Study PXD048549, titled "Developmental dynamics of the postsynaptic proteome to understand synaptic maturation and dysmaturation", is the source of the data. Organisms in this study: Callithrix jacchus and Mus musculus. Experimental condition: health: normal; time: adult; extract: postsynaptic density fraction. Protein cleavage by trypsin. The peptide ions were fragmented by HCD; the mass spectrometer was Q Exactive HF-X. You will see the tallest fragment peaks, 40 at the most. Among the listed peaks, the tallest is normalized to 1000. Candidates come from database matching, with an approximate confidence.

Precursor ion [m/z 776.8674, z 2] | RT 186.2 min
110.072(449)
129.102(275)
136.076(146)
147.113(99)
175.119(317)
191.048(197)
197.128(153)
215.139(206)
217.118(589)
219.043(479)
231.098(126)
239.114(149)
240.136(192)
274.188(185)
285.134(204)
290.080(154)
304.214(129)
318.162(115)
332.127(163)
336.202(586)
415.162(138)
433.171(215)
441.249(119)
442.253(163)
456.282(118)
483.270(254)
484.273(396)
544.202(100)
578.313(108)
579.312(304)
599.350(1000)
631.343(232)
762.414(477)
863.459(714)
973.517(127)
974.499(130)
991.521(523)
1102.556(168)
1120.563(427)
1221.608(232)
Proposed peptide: GC[Carboxymethyl]LTEQTYPEVVR
Confidence: 99%
Modified residues: carboxymethylation on C2; Formula: C66H105N17O24S; Explained intensity: 57%; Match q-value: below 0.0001; Neutral mass: 1551.720 Da; Order taken from the database: G1-C2, P9-V11
Assignments: 136.08 Imm-Y; 175.12 y1; 191.05 a2; 197.13 internal LT-H2O; 215.14 internal LT; 219.04 b2; 231.10 internal TE; 274.19 y2; 332.13 b3; 415.16 b4-H2O; 433.17 b4; 544.20 b5-H2O; 599.35 y5; 762.41 y6; 863.46 y7; 973.52 y8-H2O; 974.50 y8-NH3; 991.52 y8; 1102.56 y9-H2O; 1120.56 y9; 1221.61 y10